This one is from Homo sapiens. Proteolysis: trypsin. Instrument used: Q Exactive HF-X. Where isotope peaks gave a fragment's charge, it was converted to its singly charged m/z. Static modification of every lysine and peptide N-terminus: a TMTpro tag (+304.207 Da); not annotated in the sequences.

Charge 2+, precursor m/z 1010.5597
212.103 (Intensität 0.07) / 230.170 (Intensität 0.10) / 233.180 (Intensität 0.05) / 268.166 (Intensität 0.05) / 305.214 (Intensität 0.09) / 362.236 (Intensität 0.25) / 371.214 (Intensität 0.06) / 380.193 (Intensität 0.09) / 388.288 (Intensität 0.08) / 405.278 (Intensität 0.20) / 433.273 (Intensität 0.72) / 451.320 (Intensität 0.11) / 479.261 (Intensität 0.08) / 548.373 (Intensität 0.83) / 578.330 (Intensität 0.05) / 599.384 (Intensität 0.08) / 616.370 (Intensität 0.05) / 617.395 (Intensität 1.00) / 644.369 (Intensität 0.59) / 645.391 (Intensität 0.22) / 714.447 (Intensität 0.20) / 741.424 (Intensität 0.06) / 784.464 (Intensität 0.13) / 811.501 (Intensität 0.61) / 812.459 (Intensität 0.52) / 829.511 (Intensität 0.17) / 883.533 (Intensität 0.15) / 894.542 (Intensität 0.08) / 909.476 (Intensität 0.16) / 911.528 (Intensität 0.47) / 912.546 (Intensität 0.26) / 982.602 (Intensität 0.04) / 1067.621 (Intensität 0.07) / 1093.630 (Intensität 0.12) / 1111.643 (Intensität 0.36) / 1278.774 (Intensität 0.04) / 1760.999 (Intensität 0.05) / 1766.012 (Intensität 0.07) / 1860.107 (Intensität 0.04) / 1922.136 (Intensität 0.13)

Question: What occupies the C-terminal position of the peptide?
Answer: K = lysine.

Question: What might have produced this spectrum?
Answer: GAPNPAVVTPPS[+79.9663]PK (confidence 99%)

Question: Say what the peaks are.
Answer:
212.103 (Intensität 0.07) PN internal / 230.170 (Intensität 0.10) ? / 233.180 (Intensität 0.05) ? / 268.166 (Intensität 0.05) PAV internal / 305.214 (Intensität 0.09) intact tag / 362.236 (Intensität 0.25) b1+ / 371.214 (Intensität 0.06) ? / 380.193 (Intensität 0.09) APNP internal / 388.288 (Intensität 0.08) ? / 405.278 (Intensität 0.20) a2+ / 433.273 (Intensität 0.72) b2+ / 451.320 (Intensität 0.11) y1+ / 479.261 (Intensität 0.08) PNPAV internal / 548.373 (Intensität 0.83) y2+ / 578.330 (Intensität 0.05) PNPAVV internal / 599.384 (Intensität 0.08) ? / 616.370 (Intensität 0.05) a4+ / 617.395 (Intensität 1.00) y3-H3PO4+ / 644.369 (Intensität 0.59) b4+ / 645.391 (Intensität 0.22) ? / 714.447 (Intensität 0.20) y4-H3PO4+ / 741.424 (Intensität 0.06) b5+ / 784.464 (Intensität 0.13) a6+ / 811.501 (Intensität 0.61) y5-H3PO4+ / 812.459 (Intensität 0.52) b6+ / 829.511 (Intensität 0.17) ? / 883.533 (Intensität 0.15) a7+ / 894.542 (Intensität 0.08) ? / 909.476 (Intensität 0.16) y5+ / 911.528 (Intensität 0.47) b7+ / 912.546 (Intensität 0.26) y6-H3PO4+ / 982.602 (Intensität 0.04) ? / 1067.621 (Intensität 0.07) ? / 1093.630 (Intensität 0.12) b9-H2O+ / 1111.643 (Intensität 0.36) b9+ / 1278.774 (Intensität 0.04) y10-H3PO4+ / 1760.999 (Intensität 0.05) ? / 1766.012 (Intensität 0.07) ? / 1860.107 (Intensität 0.04) ? / 1922.136 (Intensität 0.13) ?